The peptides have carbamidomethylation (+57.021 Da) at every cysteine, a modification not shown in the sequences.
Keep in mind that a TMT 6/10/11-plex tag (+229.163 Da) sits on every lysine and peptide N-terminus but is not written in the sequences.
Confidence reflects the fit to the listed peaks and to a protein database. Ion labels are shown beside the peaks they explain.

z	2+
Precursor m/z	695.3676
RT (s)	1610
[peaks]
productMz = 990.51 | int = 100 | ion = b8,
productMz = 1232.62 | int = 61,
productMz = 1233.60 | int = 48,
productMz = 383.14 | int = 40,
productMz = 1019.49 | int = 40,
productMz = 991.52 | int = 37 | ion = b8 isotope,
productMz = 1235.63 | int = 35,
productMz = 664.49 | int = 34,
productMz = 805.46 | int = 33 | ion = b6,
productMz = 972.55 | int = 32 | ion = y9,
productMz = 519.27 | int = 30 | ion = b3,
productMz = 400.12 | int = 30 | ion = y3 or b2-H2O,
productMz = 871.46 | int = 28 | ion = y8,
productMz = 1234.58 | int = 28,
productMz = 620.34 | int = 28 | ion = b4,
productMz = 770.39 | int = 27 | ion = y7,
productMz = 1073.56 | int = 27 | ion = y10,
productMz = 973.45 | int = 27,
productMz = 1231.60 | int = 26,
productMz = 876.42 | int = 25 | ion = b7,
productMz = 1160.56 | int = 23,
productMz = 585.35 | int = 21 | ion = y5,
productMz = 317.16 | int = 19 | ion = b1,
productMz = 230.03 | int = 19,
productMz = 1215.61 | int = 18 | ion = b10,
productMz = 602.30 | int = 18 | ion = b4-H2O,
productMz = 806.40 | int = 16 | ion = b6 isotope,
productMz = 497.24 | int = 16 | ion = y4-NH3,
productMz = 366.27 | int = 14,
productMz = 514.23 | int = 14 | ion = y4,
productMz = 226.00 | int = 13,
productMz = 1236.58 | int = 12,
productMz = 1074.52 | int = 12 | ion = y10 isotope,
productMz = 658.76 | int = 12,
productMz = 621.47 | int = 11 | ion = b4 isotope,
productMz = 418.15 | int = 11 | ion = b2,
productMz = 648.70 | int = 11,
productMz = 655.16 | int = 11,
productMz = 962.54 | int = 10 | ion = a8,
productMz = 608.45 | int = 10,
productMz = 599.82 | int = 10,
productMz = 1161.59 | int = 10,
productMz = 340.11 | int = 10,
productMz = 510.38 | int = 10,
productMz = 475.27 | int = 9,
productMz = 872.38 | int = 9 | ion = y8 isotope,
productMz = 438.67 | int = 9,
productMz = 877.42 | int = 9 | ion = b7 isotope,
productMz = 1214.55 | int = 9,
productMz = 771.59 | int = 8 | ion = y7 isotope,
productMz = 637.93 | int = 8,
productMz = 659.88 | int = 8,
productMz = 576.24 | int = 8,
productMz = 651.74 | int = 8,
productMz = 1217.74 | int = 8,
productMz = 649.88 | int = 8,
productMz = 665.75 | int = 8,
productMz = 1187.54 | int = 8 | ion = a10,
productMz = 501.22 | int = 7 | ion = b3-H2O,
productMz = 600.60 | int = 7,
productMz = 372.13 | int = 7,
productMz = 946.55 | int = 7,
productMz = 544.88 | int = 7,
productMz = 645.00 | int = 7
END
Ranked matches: {"STTTANANPQR": "99%"}
Modified residues: only the fixed ones; Formula: C53[13C]4H97N18[15N]O21; Explained intensity: 49%; Bond coverage: 8 of 10; From protein: WWE domain-containing protein (PECAL_6P12620, A0A8J2SXQ7); Position in protein: 566-576; Species: Pelagomonas calceolata; Neutral mass: 1388.721 Da

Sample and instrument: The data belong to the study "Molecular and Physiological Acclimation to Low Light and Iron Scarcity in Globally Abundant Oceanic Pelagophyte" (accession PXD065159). The analysed material came from Pelagomonas calceolata. The study examines how the marine pelagophyte Pelagomonas calceolata acclimates to combined iron and light limitation. Cultures grown at high or low light and iron replete, deplete, or iron-resupplied were sampled at day and night for TMT-labelled proteomics, pooled into five TMT 10-plex sets with internal reference channels and fractionated by high-pH chromatography. Sample conditions: strain: CCMP1756; material: cells; medium: Aquil synthetic seawater; mixed conditions: iron replete, deplete and resupply at high and low light, day and night, plus pooled reference; fraction: 10. Digestion enzyme: trypsin. Acquisition details: instrument LTQ Orbitrap Velos, fragmentation CID. Expect fragment mass errors of up to 0.5 m/z.